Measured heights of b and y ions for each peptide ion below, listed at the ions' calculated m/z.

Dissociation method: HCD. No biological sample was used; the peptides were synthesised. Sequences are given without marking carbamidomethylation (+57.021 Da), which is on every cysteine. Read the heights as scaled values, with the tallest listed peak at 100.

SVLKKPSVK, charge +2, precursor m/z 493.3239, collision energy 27
147.113[24] (y1)
187.108[47] (b2)
246.181[8] (y2)
300.192[15] (b3)
343.732[8] (y6^2)
400.274[100] (y7^2)
430.266[27] (y4)
449.808[12] (y8^2)
556.382[12] (b5)
558.361[35] (y5)
653.434[14] (b6)
686.456[48] (y6)
799.540[68] (y7)
839.535[31] (b8)

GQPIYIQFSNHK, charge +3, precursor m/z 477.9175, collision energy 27
147.113[2] (y1)
186.087[34] (b2)
243.127[1] (y4^2)
283.140[1] (b3)
284.172[2] (y2)
316.661[1] (y5^2)
380.690[1] (y6^2)
398.215[2] (y3)
437.233[2] (y7^2)
485.247[7] (y4)
518.764[14] (y8^2)
559.287[1] (b5)
575.306[7] (y9^2)
623.833[100] (y10^2)
632.315[13] (y5)
672.372[1] (b6)
760.374[12] (y6)
873.458[11] (y7)
1036.521[26] (y8)
1149.605[2] (y9)

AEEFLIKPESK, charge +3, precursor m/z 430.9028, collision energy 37
147.113[18] (y1)
201.087[21] (b2)
230.624[3] (y4^2)
234.145[43] (y2)
330.130[4] (b3)
363.187[8] (y3)
407.755[5] (y7^2)
460.240[100] (y4)
481.289[4] (y8^2)
588.335[36] (y5)
701.419[21] (y6)
814.503[12] (y7)

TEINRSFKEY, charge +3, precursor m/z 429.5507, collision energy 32
182.081[100] (y1)
231.098[68] (b2)
311.124[9] (y2)
439.219[22] (y3)
472.235[33] (y7^2)
488.764[11] (b8^2)
528.777[82] (y8^2)
553.285[9] (b9^2)
586.287[5] (y4)
593.299[27] (y9^2)
701.358[27] (b6)
829.420[10] (y6)
943.463[41] (y7)
976.521[4] (b8)

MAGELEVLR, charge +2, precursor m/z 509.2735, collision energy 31
175.119[7] (y1)
203.085[23] (b2)
260.106[9] (b3)
288.203[5] (y2)
315.203[1] (y5^2)
387.271[10] (y3)
389.149[4] (b4)
502.233[1] (b5)
516.314[21] (y4)
629.398[35] (y5)
758.441[9] (y6)
815.462[100] (y7)
886.499[59] (y8)

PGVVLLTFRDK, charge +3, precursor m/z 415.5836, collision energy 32
147.113[7] (y1)
155.081[29] (b2)
254.150[55] (b3)
262.140[2] (y2)
283.158[3] (y4^2)
333.682[9] (y5^2)
353.218[58] (b4)
390.224[4] (y6^2)
418.241[7] (y3)
446.766[7] (y7^2)
466.302[32] (b5)
496.300[4] (y8^2)
545.835[1] (y9^2)
565.309[38] (y4)
574.345[3] (y10^2)
579.386[2] (b6)
666.357[100] (y5)
779.441[45] (y6)
892.525[23] (y7)
991.594[7] (y8)

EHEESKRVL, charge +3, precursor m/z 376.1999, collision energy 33
132.102[39] (y1)
267.109[51] (b2)
301.703[83] (y5^2)
387.271[100] (y3)
396.151[30] (b3)
499.275[31] (y8^2)
515.366[34] (y4)
602.398[46] (y5)
731.441[38] (y6)
860.484[26] (y7)

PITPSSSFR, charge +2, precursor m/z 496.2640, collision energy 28
175.119[4] (y1)
211.144[14] (b2)
312.192[10] (b3)
340.672[2] (y6^2)
391.196[6] (y7^2)
496.277[100] (b5)
680.336[24] (y6)
781.384[20] (y7)
894.468[5] (y8)

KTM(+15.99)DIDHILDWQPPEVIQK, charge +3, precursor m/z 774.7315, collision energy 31
147.113[8] (y1)
244.166[2] (y4^2)
275.171[6] (y2)
357.213[2] (y6^2)
388.255[5] (y3)
405.740[20] (y7^2)
429.195[35] (b7^2)
485.737[12] (b8^2)
487.324[4] (y4)
492.212[2] (b4)
542.279[6] (b9^2)
599.792[37] (b10^2)
605.296[3] (b5)
692.832[9] (b11^2)
713.419[13] (y6)
720.323[11] (b6)
756.861[19] (b12^2)
810.472[100] (y7)
857.382[17] (b7)
938.531[5] (y8)
970.466[7] (b8)
1083.550[4] (b9)
1124.610[5] (y9)
1198.577[7] (b10)
1239.637[6] (y10)
1352.721[4] (y11)
1384.657[4] (b11)
1512.715[6] (b12)

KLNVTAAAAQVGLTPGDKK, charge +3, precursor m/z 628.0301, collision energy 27
147.113[8] (y1)
242.186[4] (b2)
275.208[6] (y2)
323.182[2] (y6^2)
385.232[7] (b8^2)
420.751[9] (b9^2)
457.769[2] (y9^2)
484.780[6] (b10^2)
534.314[4] (b11^2)
544.309[12] (y5)
562.825[3] (b12^2)
627.382[100] (b6)
645.357[7] (y6)
669.891[3] (b14^2)
698.420[6] (b7)
714.396[6] (y15^2)
758.441[4] (y7)
769.457[12] (b8)
815.462[25] (y8)
820.952[4] (y17^2)
840.494[9] (b9)
877.494[4] (y18^2)
914.531[11] (y9)
968.552[14] (b10)
1042.589[2] (y10)